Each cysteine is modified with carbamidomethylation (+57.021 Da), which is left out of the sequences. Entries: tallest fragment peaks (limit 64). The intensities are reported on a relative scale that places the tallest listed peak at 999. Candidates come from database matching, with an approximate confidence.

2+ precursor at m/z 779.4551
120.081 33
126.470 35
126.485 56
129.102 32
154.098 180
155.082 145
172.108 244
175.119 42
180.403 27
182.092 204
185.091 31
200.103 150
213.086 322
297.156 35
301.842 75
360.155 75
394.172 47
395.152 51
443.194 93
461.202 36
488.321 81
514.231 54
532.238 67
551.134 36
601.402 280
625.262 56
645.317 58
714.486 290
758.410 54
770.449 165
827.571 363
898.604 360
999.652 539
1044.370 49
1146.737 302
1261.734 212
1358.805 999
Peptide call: QAPDFTALILTLVR [0.99]
Modified residues: none; Theoretical neutral mass: 1556.8926 Da; Mass error: +1.9 ppm; Explained intensity: 75%; Bond coverage: 9 of 13; Measured neutral mass: 1556.896 Da; Termini: one end was not made by the enzyme
Fragment annotation:
ion	m/z
imm(F)	120.081
a2	172.108
y1	175.119
b2-H2O	182.092
int PD-CO	185.091
b2	200.103
int PD	213.086
b3	297.156
int PDF	360.155
b4-H2O	394.172
b4-NH3	395.152
int PDFT	461.202
y4	488.321
int PDFTA	532.238
y5	601.402
y6	714.486
precursor-H2O²⁺	770.449
y7	827.571
y8	898.604
y9	999.652
y12	1358.805

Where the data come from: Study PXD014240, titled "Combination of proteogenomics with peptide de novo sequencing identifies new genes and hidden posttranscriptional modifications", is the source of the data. The sample material stems from Sordaria macrospora. Sample conditions: strain: R19027 (wild type); genotype: wild type; genome: PRJNA391581; material: mycelium; time: 7 days; medium: BMM liquid medium; method: trypsin digestion, pH 8. Digest: trypsin.